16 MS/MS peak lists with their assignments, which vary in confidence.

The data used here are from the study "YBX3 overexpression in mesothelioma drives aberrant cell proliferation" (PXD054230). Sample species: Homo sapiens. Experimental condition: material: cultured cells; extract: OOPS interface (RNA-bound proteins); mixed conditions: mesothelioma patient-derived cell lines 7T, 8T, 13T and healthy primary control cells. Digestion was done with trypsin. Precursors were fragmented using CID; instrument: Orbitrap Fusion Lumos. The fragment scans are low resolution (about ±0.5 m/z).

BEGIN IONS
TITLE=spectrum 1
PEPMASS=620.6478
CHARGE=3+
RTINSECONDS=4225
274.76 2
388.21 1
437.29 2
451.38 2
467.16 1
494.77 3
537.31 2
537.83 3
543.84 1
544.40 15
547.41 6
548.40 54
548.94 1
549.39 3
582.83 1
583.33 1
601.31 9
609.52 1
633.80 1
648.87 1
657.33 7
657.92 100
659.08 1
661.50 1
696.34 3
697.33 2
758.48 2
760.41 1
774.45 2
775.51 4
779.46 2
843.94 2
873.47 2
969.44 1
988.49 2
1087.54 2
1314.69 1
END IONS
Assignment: [+304.2071]-VVEQMC[+57.0215]ITQYER
Probability: 0.90
Alternatives: none found
Explained intensity: 2%; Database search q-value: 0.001; Protein match: Major prion protein (PRNP, P04156); Position in protein: 209-220; Species: Homo sapiens
What each peak is:
696.34: y5
873.47: b5-H2O
969.44: y7

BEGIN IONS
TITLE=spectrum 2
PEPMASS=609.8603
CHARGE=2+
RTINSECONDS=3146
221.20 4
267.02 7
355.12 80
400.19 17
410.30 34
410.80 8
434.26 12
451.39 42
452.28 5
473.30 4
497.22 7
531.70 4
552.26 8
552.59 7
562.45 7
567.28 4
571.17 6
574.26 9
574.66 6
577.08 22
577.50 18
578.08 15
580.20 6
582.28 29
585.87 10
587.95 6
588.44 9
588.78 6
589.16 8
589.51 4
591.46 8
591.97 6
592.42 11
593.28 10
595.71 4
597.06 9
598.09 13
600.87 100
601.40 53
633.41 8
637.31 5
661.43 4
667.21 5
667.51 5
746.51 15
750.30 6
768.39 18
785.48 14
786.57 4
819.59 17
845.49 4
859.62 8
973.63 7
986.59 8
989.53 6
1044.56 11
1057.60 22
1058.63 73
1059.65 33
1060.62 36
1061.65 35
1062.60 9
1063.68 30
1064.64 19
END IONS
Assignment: [+304.2071]-EQALLNAR
Probability: 0.99
Alternatives: none found
Explained intensity: 20%; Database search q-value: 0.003; Protein match: Activating signal cointegrator 1 complex subunit 3 (ASCC3, Q8N3C0); Position in protein: 377-384; Species: Homo sapiens
What each peak is:
434.26: b1
473.30: y4
562.45: b2
600.87: parent-H2O++
633.41: b3
746.51: b4
768.39: y7-NH3
785.48: y7
786.57: y7 iso1
859.62: b5
973.63: b6
1044.56: b7

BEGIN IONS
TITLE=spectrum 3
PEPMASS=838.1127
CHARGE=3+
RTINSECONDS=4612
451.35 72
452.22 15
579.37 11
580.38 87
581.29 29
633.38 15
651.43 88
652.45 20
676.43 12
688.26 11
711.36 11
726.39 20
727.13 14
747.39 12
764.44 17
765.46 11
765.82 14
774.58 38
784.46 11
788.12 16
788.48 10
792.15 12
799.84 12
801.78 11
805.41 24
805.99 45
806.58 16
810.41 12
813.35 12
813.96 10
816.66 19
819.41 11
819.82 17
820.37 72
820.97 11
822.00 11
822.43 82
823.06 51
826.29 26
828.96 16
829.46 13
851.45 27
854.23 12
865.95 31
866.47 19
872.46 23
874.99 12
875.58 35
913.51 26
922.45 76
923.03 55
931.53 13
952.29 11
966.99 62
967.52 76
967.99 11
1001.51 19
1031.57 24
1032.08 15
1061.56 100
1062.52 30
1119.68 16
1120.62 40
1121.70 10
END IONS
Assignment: [+304.2071]-ELAEQGEPDSSTLSLAEK[+304.2071]
Probability: 0.90
Alternatives: none found
Explained intensity: 45%; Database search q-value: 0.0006; Protein match: Supervillin (SVIL, O95425); Position in protein: 801-818; Species: Homo sapiens
What each peak is:
451.35: y1
452.22: y1 iso1
580.38: y2
581.29: y2 iso1
633.38: y3-H2O
651.43: y3
652.45: y3 iso1
726.39: y11++
764.44: y4
819.41: y13++
822.43: b13-H2O++
851.45: y5
865.95: b14-H2O++
922.45: b15-H2O++
931.53: b15++
966.99: b16++
1061.56: b7
1062.52: b7 iso1

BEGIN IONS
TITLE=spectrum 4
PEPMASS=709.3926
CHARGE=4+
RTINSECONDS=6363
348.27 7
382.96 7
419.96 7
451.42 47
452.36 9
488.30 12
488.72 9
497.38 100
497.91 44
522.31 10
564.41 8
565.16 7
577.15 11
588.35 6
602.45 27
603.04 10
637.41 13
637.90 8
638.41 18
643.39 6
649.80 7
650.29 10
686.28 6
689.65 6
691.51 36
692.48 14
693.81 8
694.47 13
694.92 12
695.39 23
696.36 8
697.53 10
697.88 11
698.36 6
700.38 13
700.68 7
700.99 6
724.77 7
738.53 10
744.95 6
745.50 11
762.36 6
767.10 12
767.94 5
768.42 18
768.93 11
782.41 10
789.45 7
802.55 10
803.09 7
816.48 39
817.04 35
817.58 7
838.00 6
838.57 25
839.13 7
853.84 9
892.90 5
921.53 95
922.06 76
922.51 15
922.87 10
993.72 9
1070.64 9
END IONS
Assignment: [+304.2071]-GLHVVEVTYDDVPIPNSPFK[+304.2071]
Probability: 0.90
Alternatives: none found
Explained intensity: 40%; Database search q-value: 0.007; Protein match: Filamin-B (FLNB, O75369); Position in protein: 1300-1319; Species: Homo sapiens
What each peak is:
348.27: y3++
451.42: y1
452.36: y1 iso1
497.38: y6++
602.45: y8++
695.39: y3
696.36: y3 iso1
700.38: b10-H2O++ or y10-H2O++
767.10: y11++ or b11++
782.41: y4
816.48: b12++
921.53: b14++
993.72: y6
1070.64: b17++

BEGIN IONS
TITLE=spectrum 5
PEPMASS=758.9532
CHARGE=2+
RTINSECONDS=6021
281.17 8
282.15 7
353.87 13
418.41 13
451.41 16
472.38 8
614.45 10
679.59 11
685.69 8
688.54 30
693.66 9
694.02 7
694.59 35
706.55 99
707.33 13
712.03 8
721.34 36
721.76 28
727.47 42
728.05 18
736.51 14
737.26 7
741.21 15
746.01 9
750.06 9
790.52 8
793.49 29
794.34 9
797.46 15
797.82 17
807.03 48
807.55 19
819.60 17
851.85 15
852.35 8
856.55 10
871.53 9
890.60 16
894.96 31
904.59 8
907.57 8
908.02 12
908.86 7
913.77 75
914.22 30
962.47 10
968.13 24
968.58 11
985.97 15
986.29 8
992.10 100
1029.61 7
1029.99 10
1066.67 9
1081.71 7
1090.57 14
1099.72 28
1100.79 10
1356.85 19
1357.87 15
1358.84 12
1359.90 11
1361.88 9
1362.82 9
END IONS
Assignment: [+304.2071]-IWGELYK[+304.2071]
Probability: 0.90
Alternatives: none found
Explained intensity: 20%; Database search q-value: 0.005; Protein match: Nucleolar GTP-binding protein 2 (GNL2, Q13823); Position in protein: 206-212; Species: Homo sapiens
What each peak is:
418.41: b1
451.41: y1
614.45: y2
727.47: y3
750.06: parent-H2O++
790.52: b4
856.55: y4
913.77: y5
1066.67: b6
1081.71: y6-H2O
1099.72: y6
1100.79: y6 iso1

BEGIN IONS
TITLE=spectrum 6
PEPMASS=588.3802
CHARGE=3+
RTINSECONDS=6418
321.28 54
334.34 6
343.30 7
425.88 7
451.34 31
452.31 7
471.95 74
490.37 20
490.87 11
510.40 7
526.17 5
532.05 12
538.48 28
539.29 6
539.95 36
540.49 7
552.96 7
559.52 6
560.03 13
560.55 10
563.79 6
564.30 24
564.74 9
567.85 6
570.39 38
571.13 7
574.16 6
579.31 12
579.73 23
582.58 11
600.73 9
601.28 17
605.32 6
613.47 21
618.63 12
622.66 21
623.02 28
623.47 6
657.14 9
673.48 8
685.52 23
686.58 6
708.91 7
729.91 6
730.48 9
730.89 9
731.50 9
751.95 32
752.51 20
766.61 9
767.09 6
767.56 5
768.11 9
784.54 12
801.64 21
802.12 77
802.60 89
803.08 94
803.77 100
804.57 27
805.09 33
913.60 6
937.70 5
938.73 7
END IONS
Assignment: [+304.2071]-LK[+304.2071]EVFSK[+304.2071]
Probability: 0.90
Alternatives: none found
Explained intensity: 19%; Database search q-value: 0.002; Protein match: Probable RNA-binding protein 19 (RBM19, Q9Y4C8); Position in protein: 746-752; Species: Homo sapiens
What each peak is:
343.30: y3++
425.88: b2++
451.34: y1
452.31: y1 iso1
490.37: b3++
538.48: y2
539.29: y2 iso1
539.95: b4++
582.58: parent-H2O+++
613.47: b5++
657.14: b6++
673.48: y6++
685.52: y3
686.58: y3 iso1
784.54: y4
913.60: y5

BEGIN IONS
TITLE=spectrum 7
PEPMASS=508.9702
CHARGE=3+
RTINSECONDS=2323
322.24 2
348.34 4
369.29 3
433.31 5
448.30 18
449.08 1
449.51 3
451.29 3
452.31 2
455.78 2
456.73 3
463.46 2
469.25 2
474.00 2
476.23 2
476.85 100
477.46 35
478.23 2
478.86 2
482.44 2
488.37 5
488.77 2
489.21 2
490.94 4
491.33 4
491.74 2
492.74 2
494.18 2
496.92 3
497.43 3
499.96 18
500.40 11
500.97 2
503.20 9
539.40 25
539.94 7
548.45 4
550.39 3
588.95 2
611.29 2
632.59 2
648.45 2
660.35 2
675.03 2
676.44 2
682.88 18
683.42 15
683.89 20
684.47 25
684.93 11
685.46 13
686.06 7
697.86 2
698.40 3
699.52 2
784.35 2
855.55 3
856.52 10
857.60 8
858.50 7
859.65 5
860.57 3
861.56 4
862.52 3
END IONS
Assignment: [+304.2071]-K[+304.2071]QPDVSSR
Probability: 0.90
Alternatives: none found
Explained intensity: 12%; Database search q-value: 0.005; Protein match: Msx2-interacting protein (SPEN, Q96T58); Position in protein: 1018-1025; Species: Homo sapiens
What each peak is:
448.30: y4
503.20: parent-H2O+++
539.40: b4++
588.95: b5++
660.35: y6

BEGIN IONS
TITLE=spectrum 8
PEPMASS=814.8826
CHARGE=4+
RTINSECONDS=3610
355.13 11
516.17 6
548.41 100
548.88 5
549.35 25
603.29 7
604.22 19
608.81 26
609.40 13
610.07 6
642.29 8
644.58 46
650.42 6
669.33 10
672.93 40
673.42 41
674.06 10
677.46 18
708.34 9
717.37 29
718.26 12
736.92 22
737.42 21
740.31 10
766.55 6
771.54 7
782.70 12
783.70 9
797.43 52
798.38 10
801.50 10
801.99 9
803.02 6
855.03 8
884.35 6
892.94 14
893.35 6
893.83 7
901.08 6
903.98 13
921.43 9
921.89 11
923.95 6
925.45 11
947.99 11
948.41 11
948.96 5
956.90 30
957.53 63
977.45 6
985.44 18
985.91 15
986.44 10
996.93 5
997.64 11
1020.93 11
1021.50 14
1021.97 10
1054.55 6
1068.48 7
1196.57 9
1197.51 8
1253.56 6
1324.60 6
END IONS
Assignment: [+42.0106]-AESGESGGPPGSQDSAAGAEGAGAPAAAASAEPK[+304.2071]
Probability: 0.90
Alternatives: none found
Explained intensity: 42%; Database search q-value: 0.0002; Protein match: Ubiquilin-1 (UBQLN1, Q9UMX0); Position in protein: 2-35; Species: Homo sapiens
What each peak is:
516.17: b5
548.41: y2
603.29: b6
642.29: b7-H2O
644.58: y11++
672.93: y12++
677.46: y3
708.34: y13++
717.37: b8
718.26: b8 iso1
736.92: y14++
801.50: y15++
892.94: b20++
901.08: y18++
921.43: b21++
947.99: b22-H2O++
956.90: b22++
977.45: y7
985.44: b23++
1020.93: b24++

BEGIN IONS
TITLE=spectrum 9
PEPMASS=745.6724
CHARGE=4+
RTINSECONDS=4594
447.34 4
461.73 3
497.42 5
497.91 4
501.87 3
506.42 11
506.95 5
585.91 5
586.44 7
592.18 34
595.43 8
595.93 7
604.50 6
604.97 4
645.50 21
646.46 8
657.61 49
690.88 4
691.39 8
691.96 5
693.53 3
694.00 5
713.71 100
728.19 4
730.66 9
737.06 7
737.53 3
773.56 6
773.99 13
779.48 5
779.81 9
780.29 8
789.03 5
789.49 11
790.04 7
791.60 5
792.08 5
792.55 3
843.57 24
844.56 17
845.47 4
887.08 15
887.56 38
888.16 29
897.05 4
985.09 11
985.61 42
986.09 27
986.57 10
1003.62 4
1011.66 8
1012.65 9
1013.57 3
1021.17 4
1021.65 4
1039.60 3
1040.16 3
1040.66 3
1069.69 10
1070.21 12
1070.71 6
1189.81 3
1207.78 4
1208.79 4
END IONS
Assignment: [+304.2071]-AAPTPTPAPVPVPVPLPAPAPAPHGEAR
Probability: 0.90
Alternatives: none found
Explained intensity: 16%; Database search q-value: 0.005; Protein match: Msx2-interacting protein (SPEN, Q96T58); Position in protein: 3241-3268; Species: Homo sapiens
What each peak is:
447.34: b2
506.42: b8++
645.50: b4
646.46: b4 iso1
690.88: y14++
737.53: y7
789.03: y16++
843.57: b6
887.08: y18++
985.09: y20++
1207.78: b10
1208.79: b10 iso1

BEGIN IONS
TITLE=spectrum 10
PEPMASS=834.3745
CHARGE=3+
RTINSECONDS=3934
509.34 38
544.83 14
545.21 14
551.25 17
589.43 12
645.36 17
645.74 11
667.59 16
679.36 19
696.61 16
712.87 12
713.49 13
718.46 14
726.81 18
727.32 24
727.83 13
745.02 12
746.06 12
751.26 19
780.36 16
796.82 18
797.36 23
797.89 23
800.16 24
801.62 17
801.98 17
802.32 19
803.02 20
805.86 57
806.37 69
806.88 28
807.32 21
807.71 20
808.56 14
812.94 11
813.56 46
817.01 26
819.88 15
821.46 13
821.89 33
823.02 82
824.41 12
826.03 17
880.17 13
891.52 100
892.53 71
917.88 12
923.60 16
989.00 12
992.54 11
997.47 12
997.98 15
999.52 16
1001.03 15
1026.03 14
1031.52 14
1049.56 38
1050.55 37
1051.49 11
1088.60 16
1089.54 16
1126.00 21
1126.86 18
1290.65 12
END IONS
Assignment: [+304.2071]-M[+15.9949]GMGNNYSGGYGTPDGLGGYGR
Probability: 0.50
Alternatives: [+304.2071]-MGM[+15.9949]GNNYSGGYGTPDGLGGYGR, 0.35
Same sequence; the site is what is uncertain.
Protein match: Heterogeneous nuclear ribonucleoprotein H3 (HNRNPH3, P31942); Position in protein: 302-323; Species: Homo sapiens
What each peak is (best match):
509.34: y5 or b2
679.36: y7 or b4-H2O
726.81: b11++
805.86: b13++
891.52: y9
892.53: y9 iso1
992.54: y10
1049.56: y11
1088.60: b7

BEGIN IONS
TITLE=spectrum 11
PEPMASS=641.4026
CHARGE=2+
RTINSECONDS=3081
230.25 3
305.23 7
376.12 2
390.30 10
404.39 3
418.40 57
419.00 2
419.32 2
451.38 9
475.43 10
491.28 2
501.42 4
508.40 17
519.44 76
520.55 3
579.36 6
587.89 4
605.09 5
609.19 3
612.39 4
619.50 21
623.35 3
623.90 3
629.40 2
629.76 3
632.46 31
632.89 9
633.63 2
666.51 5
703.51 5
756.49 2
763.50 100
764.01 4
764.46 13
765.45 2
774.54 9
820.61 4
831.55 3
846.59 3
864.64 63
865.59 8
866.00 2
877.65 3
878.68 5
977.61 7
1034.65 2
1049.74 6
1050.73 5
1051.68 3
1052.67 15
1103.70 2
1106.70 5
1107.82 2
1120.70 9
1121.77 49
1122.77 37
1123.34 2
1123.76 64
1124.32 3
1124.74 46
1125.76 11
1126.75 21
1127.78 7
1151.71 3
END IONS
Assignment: [+304.2071]-LTPSAGK[+304.2071]
Probability: 0.99
Alternatives: none found
Explained intensity: 49%; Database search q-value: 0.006; Protein match: Proliferation marker protein Ki-67 (MKI67, P46013); Species: Homo sapiens
What each peak is:
390.30: a1
418.40: b1
451.38: y1
501.42: b2-H2O
508.40: y2
519.44: b2
520.55: b2 iso1
579.36: y3
632.46: parent-H2O++
666.51: y4
703.51: b4
756.49: b5-H2O
763.50: y5
774.54: b5
831.55: b6
846.59: y6-H2O
864.64: y6
865.59: y6 iso1

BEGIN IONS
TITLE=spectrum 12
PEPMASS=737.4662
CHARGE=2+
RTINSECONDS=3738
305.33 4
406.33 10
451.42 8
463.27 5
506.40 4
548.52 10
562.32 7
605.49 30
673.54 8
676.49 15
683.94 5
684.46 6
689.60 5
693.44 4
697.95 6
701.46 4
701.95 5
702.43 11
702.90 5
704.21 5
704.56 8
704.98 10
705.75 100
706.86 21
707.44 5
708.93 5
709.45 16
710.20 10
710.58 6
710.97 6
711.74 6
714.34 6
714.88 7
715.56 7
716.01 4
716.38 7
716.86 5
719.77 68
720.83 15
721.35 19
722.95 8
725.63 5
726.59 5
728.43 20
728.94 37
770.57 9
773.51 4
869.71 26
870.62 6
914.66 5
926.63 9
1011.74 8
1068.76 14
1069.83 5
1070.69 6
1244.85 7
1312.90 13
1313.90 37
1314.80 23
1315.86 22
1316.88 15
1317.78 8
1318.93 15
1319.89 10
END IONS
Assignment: [+304.2071]-TGPPLVGPK[+304.2071]
Probability: 0.99
Alternatives: none found
Explained intensity: 24%; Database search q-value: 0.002; Protein match: Ribosomal RNA-processing protein 8 (RRP8, O43159); Position in protein: 432-440; Species: Homo sapiens
What each peak is:
406.33: b1
451.42: y1
463.27: b2
506.40: y7++
548.52: y2
605.49: y3
704.56: y4
728.94: parent-H2O++
770.57: b5
869.71: b6
870.62: b6 iso1
914.66: y6
926.63: b7
1011.74: y7
1068.76: y8
1069.83: y8 iso1

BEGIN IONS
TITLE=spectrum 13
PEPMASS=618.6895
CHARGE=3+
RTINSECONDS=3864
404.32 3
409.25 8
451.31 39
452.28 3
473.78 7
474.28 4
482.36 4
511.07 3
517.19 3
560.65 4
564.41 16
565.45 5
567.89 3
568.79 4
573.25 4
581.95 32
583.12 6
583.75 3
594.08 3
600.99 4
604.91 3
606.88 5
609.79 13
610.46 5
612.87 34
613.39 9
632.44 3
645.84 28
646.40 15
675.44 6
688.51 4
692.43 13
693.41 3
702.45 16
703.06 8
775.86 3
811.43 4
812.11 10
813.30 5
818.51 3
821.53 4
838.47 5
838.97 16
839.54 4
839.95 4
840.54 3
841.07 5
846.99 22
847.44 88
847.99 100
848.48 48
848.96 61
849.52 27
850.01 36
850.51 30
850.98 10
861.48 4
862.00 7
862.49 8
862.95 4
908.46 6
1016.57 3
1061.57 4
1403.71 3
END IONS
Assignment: [+304.2071]-VRQEESEQIK[+304.2071]
Probability: 0.99
Alternatives: none found
Explained intensity: 28%; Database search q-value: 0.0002; Protein match: Keratin, type II cytoskeletal 7 (KRT7, P08729); Position in protein: 87-96; Species: Homo sapiens
What each peak is:
404.32: b1
409.25: b4++
451.31: y1
452.28: y1 iso1
473.78: b5++
517.19: b6++
564.41: y2
565.45: y2 iso1
581.95: b7++
583.75: y7++
612.87: parent-H2O+++
645.84: b8++
675.44: y3-NH3
688.51: b3
692.43: y3
693.41: y3 iso1
702.45: b9++
821.53: y4
908.46: y5
1403.71: b9

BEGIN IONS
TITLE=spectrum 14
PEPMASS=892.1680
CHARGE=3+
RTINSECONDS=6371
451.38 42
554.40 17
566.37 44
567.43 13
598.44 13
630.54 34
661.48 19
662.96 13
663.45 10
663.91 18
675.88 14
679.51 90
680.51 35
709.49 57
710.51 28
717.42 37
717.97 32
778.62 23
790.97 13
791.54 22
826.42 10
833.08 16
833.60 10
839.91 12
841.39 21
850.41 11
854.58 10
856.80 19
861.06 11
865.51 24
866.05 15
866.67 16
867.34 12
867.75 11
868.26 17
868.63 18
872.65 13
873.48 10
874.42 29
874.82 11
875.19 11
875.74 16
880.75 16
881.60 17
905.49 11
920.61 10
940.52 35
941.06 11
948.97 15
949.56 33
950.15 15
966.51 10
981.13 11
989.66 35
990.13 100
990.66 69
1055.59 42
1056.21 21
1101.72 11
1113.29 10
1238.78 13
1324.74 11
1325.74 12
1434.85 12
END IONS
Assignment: [+304.2071]-YQIPLSADQLFTQSVLDK[+304.2071]
Probability: 0.90
Alternatives: none found
Explained intensity: 32%; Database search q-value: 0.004; Protein match: Probable helicase with zinc finger domain (HELZ, P42694); Position in protein: 432-449; Species: Homo sapiens
What each peak is:
451.38: y1
566.37: y2
567.43: y2 iso1
679.51: y3
680.51: y3 iso1
709.49: b3
710.51: b3 iso1
717.42: b10++
778.62: y4
865.51: y5
905.49: b13++
948.97: b14++
989.66: b15-H2O++ or b6-NH3

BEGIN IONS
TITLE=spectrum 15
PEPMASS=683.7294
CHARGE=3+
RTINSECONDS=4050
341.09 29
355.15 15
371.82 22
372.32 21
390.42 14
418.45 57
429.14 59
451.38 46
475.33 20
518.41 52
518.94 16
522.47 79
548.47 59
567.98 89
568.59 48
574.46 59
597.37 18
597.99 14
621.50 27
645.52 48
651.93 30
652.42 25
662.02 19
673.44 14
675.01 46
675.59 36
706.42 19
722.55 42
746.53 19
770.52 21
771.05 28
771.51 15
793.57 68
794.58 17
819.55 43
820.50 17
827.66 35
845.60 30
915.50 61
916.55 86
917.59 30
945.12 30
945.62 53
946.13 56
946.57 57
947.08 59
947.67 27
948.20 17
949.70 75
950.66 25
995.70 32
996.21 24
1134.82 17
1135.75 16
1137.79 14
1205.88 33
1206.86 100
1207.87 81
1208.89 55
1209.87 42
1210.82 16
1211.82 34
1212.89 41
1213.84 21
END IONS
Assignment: [+304.2071]-K[+304.2071]VAQVPLGPEC[+57.0215]SR
Probability: 0.85
Alternatives: none found
Explained intensity: 10%; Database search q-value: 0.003; Protein match: Glypican-1 (GPC1, P35052); Position in protein: 236-248; Species: Homo sapiens
What each peak is:
518.41: b4++
567.98: b5++
673.44: b7++
915.50: y8
1134.82: b5
1135.75: b5 iso1

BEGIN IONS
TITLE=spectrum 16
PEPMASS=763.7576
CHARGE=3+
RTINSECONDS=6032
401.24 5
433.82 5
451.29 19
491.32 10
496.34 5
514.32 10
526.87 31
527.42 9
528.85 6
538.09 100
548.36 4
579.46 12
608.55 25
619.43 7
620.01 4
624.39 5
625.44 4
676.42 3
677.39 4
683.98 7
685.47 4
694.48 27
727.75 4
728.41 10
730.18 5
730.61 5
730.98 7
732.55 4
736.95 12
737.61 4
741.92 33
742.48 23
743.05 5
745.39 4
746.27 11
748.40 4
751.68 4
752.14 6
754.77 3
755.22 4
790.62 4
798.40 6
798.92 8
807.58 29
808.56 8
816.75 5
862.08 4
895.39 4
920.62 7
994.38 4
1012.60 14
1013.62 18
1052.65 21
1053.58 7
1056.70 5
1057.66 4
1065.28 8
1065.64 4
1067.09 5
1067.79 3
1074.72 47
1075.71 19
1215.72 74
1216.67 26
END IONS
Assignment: [+304.2071]-SVDFLDAYPGILDQK[+304.2071]
Probability: 0.99
Alternatives: none found
Explained intensity: 65%; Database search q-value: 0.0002; Protein match: Peroxisomal acyl-coenzyme A oxidase 3 (ACOX3, O15254); Position in protein: 485-499; Species: Homo sapiens
What each peak is:
451.29: y1
491.32: b2
526.87: b7++
538.09: y7++
579.46: y2
608.55: b8++
619.43: y8++
685.47: b10++
694.48: y3
741.92: b11++
807.58: y4
808.56: y4 iso1
920.62: y5
1052.65: b7
1053.58: b7 iso1
1056.70: y7-H2O
1074.72: y7
1075.71: y7 iso1
1215.72: b8
1216.67: b8 iso1